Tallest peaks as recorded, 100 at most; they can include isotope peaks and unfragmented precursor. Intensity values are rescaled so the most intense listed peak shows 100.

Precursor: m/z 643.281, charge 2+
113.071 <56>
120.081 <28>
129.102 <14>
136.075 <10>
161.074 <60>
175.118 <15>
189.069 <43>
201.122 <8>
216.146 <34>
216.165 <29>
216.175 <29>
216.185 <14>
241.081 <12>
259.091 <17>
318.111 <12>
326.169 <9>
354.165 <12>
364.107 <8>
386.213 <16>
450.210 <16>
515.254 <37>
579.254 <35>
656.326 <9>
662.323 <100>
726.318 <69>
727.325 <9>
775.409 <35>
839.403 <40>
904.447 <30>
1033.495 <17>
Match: GMEELFEQM(+15.99)R [99%]
Modifications: oxidation on M9 | Molecular formula: C53H84N14O19S2 | Calculated mass: 1284.5479 Da | Explained intensity: 68% | Source protein: Aspartate-semialdehyde dehydrogenase (asd, B9L8X2) | Location: 167-176 | Stretches of unproven order: G1-M2, Q8-M9
Annotated peaks:
- 662.323: y5-CH4SO+
- 726.318: y5+
- 161.074: a2+
- 189.069: b2+
- 839.403: y6+
- 515.254: y4-CH4SO+
- 775.409: y6-CH4SO+
- 579.254: y4+
- 904.447: y7-CH4SO+
- 120.081: Imm-F
- 1033.495: y8-CH4SO+
- 450.210: y3+
- 386.213: y3-CH4SO+
- 175.118: y1+
- 318.111: b3+
- 727.325: y5+ iso1

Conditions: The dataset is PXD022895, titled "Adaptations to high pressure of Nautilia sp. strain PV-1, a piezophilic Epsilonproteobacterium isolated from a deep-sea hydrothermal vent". The material is from Nautilia sp. PV-1. Sample details: strain: PV-1; material: cells; genome: NZ_CP026530. The proteins underwent trypsin digestion. Which instrument? Q Exactive HF.